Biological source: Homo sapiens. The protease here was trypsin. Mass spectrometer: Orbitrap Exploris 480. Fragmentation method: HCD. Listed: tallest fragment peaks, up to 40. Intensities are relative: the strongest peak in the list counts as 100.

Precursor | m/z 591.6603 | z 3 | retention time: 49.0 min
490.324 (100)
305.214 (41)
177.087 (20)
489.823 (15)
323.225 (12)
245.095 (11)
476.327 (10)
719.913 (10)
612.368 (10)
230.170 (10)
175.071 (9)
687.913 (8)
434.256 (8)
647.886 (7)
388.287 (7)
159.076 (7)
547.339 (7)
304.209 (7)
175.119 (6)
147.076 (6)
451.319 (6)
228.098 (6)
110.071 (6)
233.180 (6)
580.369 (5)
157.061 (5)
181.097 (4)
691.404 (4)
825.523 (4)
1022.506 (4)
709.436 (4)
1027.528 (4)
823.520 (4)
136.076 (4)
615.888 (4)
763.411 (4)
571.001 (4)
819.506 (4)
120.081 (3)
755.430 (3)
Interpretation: (+304.21)-ELK(+304.21)PM(+15.99)ASGASSA
How sure: 99%
Not ruled out: n/a
Calculated monoisotopic mass: 1771.9635 Da
Precursor mass error: -2.5 ppm
Share of listed intensity explained: 62%
Cleavages seen: 9 of 11
Protein match: Choline transporter-like protein 1 (SLC44A1, Q8WWI5)
Location: 646-657
Precursor neutral mass: 1771.959 Da
Peak labels: 147.08 = int(SS-CO), 157.06 = int(SS-H2O), 159.08 = y2-H2O, 175.07 = int(SS), 177.09 = y2, 245.10 = int(PM(+15.99)), 305.21 = tag ion, 434.26 = b1, 490.32 = b3^2, 547.34 = b2, 612.37 = b5^2, 647.89 = b6^2, 691.40 = b7^2, 719.91 = b8^2, 755.43 = b9^2